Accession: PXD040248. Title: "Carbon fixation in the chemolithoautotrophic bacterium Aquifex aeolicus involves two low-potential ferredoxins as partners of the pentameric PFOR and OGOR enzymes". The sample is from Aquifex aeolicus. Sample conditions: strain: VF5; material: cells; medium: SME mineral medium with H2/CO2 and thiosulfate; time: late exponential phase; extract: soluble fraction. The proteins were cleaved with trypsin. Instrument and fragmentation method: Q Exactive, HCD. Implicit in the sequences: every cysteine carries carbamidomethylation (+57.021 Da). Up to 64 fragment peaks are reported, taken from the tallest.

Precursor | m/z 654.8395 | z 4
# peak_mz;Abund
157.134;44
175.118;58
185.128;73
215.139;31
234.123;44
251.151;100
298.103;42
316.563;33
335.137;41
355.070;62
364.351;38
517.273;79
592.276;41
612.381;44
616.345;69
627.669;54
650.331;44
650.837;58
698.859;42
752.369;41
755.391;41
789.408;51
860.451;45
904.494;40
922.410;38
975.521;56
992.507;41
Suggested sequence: LHIEEDAGKNIHEGDKTLVDLNR - high
Modified residues: none; Calculated mass: 2615.3303 Da; Precursor error: -0.6 ppm; Matched intensity: 39%; Cleavages seen: 6 of 22; From protein: Aspartyl/glutamyl-tRNA(Asn/Gln) amidotransferase subunit B (gatB, O66766); Protein positions: 124-146
Matched peaks:
| m/z | ion |
|---|---|
| 175.118 | y1 |
| 517.273 | y4 |
| 616.345 | y5 |
| 698.859 | y12++ |
| 755.391 | y13++ |
| 789.408 | y21+++ |
| 251.151 | b2 |
| 992.507 | b18-NH3++ |
| 650.331 | p-H2O++++ |